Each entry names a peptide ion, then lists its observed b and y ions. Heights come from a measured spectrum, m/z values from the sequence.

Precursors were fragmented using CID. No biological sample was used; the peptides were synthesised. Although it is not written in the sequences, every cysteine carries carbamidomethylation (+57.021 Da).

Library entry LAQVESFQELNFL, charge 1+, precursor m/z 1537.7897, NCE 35
1424.7056|1 = y12
1406.6951|100 = b12
1353.6685|2 = y11
1259.6266|21 = b11
1225.6100|3 = y10
1145.5837|25 = b10
1126.5415|1 = y9
1032.4996|15 = b9
997.4989|3 = y8
910.4669|1 = y7
903.4570|6 = b8
775.3985|3 = b7
763.3985|3 = y6
635.3399|1 = y5
628.3301|1 = b6
541.2980|1 = b5
506.2973|1 = y4

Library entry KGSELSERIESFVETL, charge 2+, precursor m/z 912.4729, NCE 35
1695.8436|8 = y15
1692.8439|1 = b15
1638.8221|2 = y14
1591.7963|6 = b14
1551.7900|1 = y13
1462.7537|15 = b13
1422.7474|6 = y12
1363.6852|14 = b12
1309.6635|10 = y11
1222.6313|4 = y10
1216.6168|7 = b11
1129.5848|36 = b10
1093.5887|9 = y9
1000.5422|9 = b9
937.4877|1 = y8
887.4581|6 = b8
848.4254|6 = y15++
846.9256|100 = b15++
824.4036|7 = y7
819.9147|2 = y14++
796.4017|68 = b14++
776.3987|2 = y13++
731.8804|52 = b13++
711.8774|1 = y12++
695.3610|4 = y6
682.3463|31 = b12++
655.3353|2 = y11++
608.8120|5 = b11++
602.3144|3 = b6
565.2960|6 = b10++
547.2980|1 = y9++
515.2824|4 = b5
500.7747|1 = b9++
461.2606|1 = y4
444.2327|1 = b8++
402.1983|2 = b4
362.1922|1 = y3
273.1557|1 = b3

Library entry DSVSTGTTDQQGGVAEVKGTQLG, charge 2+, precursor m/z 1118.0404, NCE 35
1933.9462|1 = y20
1918.8988|10 = b20
1846.9141|4 = y19
1817.8512|2 = b19
1760.8297|9 = b18
1745.8665|11 = y18
1688.8450|5 = y17
1632.7347|26 = b17
1587.7972|15 = y16
1533.6664|21 = b16
1486.7496|16 = y15
1404.6238|14 = b15
1371.7227|16 = y14
1333.5867|24 = b14
1243.6641|12 = y13
1234.5182|2 = b13
1177.4967|6 = b12
1120.4753|2 = b11
1080.5244|100 = b22++
1060.5270|90 = y22++
1058.5841|19 = y11
1023.9824|21 = b21++
1017.0109|34 = y21++
1001.5626|13 = y10
992.4167|8 = b10
967.4767|52 = y20++
923.9607|18 = y19++
909.4292|8 = b19++
902.4942|62 = y9
880.9185|5 = b18++
873.4368|15 = y18++
864.3582|16 = b9
844.9261|6 = y17++
831.4570|40 = y8
794.4023|5 = y16++
749.3312|2 = b8
702.4145|39 = y7
686.3650|6 = y14++
648.2835|4 = b7
622.3357|1 = y13++
603.3461|48 = y6
558.3064|3 = y12++
547.2358|3 = b6
490.2144|4 = b5
475.2511|3 = y5
418.2296|2 = y4
389.1667|3 = b4
317.1819|1 = y3

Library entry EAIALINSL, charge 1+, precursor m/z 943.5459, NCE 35
812.4512|100 = b8
743.4662|10 = y7
725.4192|23 = b7
630.3821|9 = y6
611.3763|46 = b6
559.3450|7 = y5
498.2922|31 = b5
446.2609|4 = y4
385.2082|11 = b4
333.1768|1 = y3
314.1711|4 = b3

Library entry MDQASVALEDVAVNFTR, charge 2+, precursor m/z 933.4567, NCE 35
1691.7946|5 = b16
1619.8387|1 = y15
1590.7468|10 = b15
1491.7802|5 = y14
1443.6785|15 = b14
1420.7430|17 = y13
1333.7111|10 = y12
1329.6355|38 = b13
1234.6426|100 = y11
1230.5671|26 = b12
1163.6055|61 = y10
1159.5299|22 = b11
1060.4615|15 = b10
1050.5215|69 = y9
945.4346|6 = b9
921.4789|34 = y8
816.3920|21 = b8
810.4230|10 = y15++
806.4519|15 = y7
746.3937|3 = y14++
707.3835|59 = y6
703.3079|10 = b7
667.3591|4 = y12++
636.3464|55 = y5
632.2708|11 = b6
617.8250|2 = y11++
582.3064|1 = y10++
537.2780|90 = y4
533.2025|4 = b5
461.2431|1 = y8++
446.1704|4 = b4
423.2350|11 = y3
375.1333|4 = b3
276.1666|4 = y2

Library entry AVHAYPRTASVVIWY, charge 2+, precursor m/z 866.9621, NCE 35
1562.8114|1 = y13
1551.8430|1 = b14
1425.7526|4 = y12
1365.7638|34 = b13
1354.7155|5 = y11
1252.6797|28 = b12
1191.6521|16 = y10
1153.6113|17 = b11
1094.5994|3 = y9
1054.5428|1 = b10
967.5108|4 = b9
938.4982|1 = y8
896.4737|1 = b8
837.4505|3 = y7
831.4435|4 = y14++
795.4260|4 = b7
781.9094|11 = y13++
776.4252|100 = b14++
766.4134|7 = y6
713.3799|5 = y12++
683.3855|72 = b13++
679.3813|1 = y5
639.3250|2 = b6
626.8435|78 = b12++
596.3297|3 = y10++
580.3130|4 = y4
577.3093|11 = b11++
542.2722|8 = b5
527.7751|3 = b10++
484.2591|2 = b9++
481.2445|4 = y3
398.2166|1 = b7++
379.2088|5 = b4
368.1605|12 = y2
308.1717|3 = b3

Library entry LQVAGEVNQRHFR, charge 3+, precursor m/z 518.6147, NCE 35
1085.5599|1 = y8
939.4894|1 = b9
811.4308|1 = b8
743.4059|1 = y5
720.8763|5 = y12++
697.3879|1 = b7
690.3625|1 = b12++
656.8471|100 = y11++
616.8284|1 = b11++
615.3474|1 = y4
607.3129|32 = y10++
598.3195|1 = b6
571.7943|18 = y9++
548.2989|1 = b10++
543.2836|1 = y8++
478.7623|3 = y7++
469.2769|1 = b5
459.2463|1 = y3
429.2281|1 = y6++
412.2554|2 = b4
372.2066|1 = y5++
341.2183|7 = b3
322.1874|1 = y2
308.1773|1 = y4++
242.1499|23 = b2
230.1268|1 = y3++
175.1190|1 = y1

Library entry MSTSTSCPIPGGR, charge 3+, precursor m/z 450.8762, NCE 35
965.4067|1 = b9
852.3226|1 = b8
756.3821|2 = y7
755.2698|4 = b7
610.2904|13 = y12++
596.3515|16 = y6
595.2392|1 = b6
566.7744|21 = y11++
516.2505|1 = y10++
508.2072|1 = b5
499.2987|1 = y5
472.7346|1 = y9++
422.2107|1 = y8++
407.1595|2 = b4
386.2146|100 = y4
320.1275|1 = b3
298.6794|11 = y6++
289.1619|2 = y3
250.1530|1 = y5++
232.1404|1 = y2
219.0798|2 = b2
193.6110|7 = y4++
175.1190|1 = y1
145.0846|1 = y3++